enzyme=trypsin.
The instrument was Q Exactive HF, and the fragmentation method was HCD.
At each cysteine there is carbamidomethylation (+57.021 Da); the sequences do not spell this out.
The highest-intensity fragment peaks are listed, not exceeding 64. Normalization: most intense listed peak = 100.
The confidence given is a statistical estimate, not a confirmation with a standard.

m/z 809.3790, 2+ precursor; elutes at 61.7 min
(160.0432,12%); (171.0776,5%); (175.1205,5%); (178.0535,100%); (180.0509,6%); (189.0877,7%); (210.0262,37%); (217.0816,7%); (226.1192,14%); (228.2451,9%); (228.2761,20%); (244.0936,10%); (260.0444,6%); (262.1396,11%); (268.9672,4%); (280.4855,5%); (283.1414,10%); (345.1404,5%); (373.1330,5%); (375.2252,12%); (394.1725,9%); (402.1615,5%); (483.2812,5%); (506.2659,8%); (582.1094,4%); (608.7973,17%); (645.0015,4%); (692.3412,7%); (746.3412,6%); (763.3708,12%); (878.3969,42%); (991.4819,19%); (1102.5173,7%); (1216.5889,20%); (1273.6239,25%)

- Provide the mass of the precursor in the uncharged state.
  In daltons, 1616.743, from (m/z − 1.00728) × 2.

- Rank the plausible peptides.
  TDQGPQIDQEMLDK
Est. probability: 99%

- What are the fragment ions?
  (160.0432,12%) ?; (171.0776,5%) ?; (175.1205,5%) ?; (178.0535,100%) ?; (180.0509,6%) ?; (189.0877,7%) a2; (210.0262,37%) ?; (217.0816,7%) b2; (226.1192,14%) internal-PQ; (228.2451,9%) ?; (228.2761,20%) ?; (244.0936,10%) internal-DQ; (260.0444,6%) ?; (262.1396,11%) y2; (268.9672,4%) ?; (280.4855,5%) ?; (283.1414,10%) internal-QGP; (345.1404,5%) b3; (373.1330,5%) internal-DQE; (375.2252,12%) y3; (394.1725,9%) ?; (402.1615,5%) b4; (483.2812,5%) ?; (506.2659,8%) y4; (582.1094,4%) ?; (608.7973,17%) y10^2; (645.0015,4%) ?; (692.3412,7%) y12-H2O^2; (746.3412,6%) y6-NH3; (763.3708,12%) y6; (878.3969,42%) y7; (991.4819,19%) y8; (1102.5173,7%) y9-NH3; (1216.5889,20%) y10; (1273.6239,25%) y11

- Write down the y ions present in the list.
  y2, y3, y4, y6, y7, y8, y10 and y11.

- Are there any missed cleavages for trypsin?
  Missed cleavages: none.

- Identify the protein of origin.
  Retinal dehydrogenase 1 (LOC112466441, A0A6J1R7W2, Temnothorax curvispinosus), residues 328 to 341; it is shared, with other genes numbering 1.

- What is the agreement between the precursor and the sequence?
  A theoretical m/z of 809.3749 puts the error at +5.1 ppm.